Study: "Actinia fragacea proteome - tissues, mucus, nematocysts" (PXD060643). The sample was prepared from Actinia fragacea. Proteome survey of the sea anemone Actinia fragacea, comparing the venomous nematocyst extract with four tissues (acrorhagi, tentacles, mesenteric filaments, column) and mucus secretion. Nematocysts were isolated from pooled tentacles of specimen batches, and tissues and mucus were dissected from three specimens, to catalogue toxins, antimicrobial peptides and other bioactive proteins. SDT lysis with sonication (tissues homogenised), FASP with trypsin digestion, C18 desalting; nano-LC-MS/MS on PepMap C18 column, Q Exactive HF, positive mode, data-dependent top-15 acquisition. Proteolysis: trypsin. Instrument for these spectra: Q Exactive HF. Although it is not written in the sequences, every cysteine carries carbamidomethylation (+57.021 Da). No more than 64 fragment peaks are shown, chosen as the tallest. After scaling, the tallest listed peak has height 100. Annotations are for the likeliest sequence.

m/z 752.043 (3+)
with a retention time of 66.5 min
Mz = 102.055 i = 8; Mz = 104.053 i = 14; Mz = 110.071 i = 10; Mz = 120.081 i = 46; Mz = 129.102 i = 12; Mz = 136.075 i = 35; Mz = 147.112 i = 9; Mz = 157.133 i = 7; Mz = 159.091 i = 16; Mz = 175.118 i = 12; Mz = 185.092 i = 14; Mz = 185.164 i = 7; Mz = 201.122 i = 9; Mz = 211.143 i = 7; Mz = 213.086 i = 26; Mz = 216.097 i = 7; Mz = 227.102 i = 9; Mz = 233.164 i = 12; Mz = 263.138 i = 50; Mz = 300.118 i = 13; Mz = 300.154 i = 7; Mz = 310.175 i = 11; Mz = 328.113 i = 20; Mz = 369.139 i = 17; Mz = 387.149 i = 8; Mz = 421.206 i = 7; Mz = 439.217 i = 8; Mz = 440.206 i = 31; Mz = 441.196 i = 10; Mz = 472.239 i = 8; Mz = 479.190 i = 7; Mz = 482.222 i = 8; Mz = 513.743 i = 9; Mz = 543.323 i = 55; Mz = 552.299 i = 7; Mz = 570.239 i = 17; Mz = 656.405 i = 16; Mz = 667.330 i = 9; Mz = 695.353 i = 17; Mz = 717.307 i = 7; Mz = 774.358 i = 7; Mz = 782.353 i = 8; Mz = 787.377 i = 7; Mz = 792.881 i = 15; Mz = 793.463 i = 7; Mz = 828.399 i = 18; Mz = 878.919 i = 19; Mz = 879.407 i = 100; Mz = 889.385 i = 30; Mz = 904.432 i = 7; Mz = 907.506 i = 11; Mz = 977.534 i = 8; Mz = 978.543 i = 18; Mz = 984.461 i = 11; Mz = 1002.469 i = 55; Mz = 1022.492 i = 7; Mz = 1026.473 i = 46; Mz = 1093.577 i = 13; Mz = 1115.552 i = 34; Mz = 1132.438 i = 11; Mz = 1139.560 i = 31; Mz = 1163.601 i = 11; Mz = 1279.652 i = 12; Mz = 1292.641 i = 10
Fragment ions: 879.41: y(7) | 1002.47: b(9) | 1026.47: y(8) | 120.08: imm F | 136.08: imm Y | 1115.55: b(10) | 1139.56: y(9) | 440.21: y(7)^2 | 889.39: b(8) | 213.09: int(PD) | 328.11: int(PDD) | 570.24: int(PDDIE) | 185.09: int(PD-CO) | 129.10: y(1)-H2O | 984.46: b(9)-H2O | 310.18: y(2) | 441.20: int(PDDI) | 667.33: y(5) | 147.11: y(1) | 513.74: y(8)^2 | 472.24: int(KVED) | 102.06: imm E | 439.22: y(3) | 782.35: y(6) | 421.21: y(3)-H2O | 216.10: b(2) | 552.30: y(4) | 774.36: b(7)
Likeliest peptide: NTSKVEDDLIIFPDDIEYK [0.99]
Molecular formula: C101H156N22O36
Monoisotopic mass: 2253.1053 Da
Share of listed intensity explained: 56%
Protein match: Proteasomal ubiquitin receptor ADRM1-A-like isoform X1 (LOC116292149, A0A6P8HFS6)
Observed mass: 2253.107 Da
Order not fixed by the main ion series: N1-T2, S3-D7